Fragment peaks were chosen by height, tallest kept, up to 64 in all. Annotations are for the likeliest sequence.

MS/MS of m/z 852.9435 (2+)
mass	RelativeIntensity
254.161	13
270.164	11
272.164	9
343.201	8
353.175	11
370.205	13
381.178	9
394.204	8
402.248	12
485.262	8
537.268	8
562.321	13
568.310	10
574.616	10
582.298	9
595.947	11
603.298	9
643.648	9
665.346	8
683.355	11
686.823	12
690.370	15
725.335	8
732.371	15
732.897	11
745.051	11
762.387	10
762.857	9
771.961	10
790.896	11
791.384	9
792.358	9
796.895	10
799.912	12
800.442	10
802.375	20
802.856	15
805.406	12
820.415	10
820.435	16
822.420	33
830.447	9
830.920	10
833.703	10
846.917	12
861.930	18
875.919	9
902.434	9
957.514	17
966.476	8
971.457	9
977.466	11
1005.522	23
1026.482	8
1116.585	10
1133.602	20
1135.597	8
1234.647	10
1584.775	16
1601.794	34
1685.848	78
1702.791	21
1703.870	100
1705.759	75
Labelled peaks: 562.321: y6+ | 690.370: y8+ +GA | 1005.522: y11+ +SVE | 1133.602: y12+ +Q | 1234.647: y13+ +T | 732.371: y15++ +QT | 370.205: b3+ +QLQ | 353.175: b3-NH3+
ID: QLQTTQSVEGATGSAVK [0.85]
Formula: C70H121N21O28; Calculated monoisotopic mass: 1703.8690 Da; Intensity explained: 12%; Cleavage: one end was not made by the enzyme; Order taken from the database: Q1-L2, S7-E9, G10-A11, T12-K17

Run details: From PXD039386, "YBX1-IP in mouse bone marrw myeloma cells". Sample origin: Mus musculus. Recorded for this sample: material: bone marrow myeloma cells; treatment: immunoprecipitation with anti-YBX1 antibody; extract: YBX1 immunoprecipitate, in-gel trypsin digest. Proteins were digested with trypsin. Fragment spectra were generated by CID and measured on Q Exactive HF.